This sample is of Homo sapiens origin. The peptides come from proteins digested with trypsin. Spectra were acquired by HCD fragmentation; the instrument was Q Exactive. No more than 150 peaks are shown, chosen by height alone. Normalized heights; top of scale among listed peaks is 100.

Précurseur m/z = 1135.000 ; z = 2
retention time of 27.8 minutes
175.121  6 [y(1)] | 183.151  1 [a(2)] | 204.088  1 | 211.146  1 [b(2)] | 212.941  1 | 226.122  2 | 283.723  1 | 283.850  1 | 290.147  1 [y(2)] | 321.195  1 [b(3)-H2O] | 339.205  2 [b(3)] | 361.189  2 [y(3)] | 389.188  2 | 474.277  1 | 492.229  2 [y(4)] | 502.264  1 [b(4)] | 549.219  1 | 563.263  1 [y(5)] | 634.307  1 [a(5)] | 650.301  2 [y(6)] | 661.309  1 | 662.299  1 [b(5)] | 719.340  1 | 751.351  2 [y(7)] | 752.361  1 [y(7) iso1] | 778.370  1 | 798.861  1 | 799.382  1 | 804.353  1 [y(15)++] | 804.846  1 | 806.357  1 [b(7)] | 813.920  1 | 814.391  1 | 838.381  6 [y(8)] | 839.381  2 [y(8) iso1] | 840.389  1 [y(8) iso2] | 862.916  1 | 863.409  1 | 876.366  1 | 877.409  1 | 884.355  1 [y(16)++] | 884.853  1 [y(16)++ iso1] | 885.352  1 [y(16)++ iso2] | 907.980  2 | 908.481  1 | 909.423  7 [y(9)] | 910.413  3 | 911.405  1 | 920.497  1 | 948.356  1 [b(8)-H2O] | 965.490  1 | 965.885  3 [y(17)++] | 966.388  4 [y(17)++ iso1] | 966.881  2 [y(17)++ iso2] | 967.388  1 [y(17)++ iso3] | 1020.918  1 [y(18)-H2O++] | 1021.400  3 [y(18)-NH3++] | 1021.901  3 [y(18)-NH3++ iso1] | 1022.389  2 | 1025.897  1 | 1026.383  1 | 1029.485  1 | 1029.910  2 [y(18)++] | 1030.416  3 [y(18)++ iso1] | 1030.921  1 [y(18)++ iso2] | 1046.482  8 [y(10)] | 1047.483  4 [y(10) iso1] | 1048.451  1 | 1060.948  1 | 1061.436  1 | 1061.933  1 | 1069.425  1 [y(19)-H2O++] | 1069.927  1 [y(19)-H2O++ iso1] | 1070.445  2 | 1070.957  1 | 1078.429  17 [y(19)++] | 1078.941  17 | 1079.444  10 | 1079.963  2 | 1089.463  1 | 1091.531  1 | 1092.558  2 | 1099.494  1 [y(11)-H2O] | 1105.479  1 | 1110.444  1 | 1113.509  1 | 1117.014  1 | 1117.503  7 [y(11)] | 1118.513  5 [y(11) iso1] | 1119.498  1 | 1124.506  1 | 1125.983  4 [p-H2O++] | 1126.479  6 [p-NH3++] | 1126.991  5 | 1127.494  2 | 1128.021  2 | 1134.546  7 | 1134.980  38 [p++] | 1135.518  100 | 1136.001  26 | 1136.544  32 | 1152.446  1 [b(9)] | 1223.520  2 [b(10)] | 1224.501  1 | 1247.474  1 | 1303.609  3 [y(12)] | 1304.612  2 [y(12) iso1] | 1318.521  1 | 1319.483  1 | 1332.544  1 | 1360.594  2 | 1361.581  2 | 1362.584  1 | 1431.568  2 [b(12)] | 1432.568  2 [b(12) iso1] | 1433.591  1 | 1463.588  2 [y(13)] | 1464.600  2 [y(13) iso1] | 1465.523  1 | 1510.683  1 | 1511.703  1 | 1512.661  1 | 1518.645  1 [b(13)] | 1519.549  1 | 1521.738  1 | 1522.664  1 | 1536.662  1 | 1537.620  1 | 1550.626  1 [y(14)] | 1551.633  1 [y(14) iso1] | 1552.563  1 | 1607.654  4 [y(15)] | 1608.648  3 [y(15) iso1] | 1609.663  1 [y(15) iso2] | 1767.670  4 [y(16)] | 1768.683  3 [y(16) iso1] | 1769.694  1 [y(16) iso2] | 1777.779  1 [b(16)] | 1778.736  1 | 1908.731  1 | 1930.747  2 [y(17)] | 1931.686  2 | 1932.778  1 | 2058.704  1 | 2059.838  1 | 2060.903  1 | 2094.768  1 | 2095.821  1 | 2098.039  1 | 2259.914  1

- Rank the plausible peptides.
  IPQYC(+57.02)GSC(+57.02)WAHASTSAMADR
Chance of being right: 99%

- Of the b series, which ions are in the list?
  b2, b3, b4, b5, b7, b9, b10, b12, b13 and b16.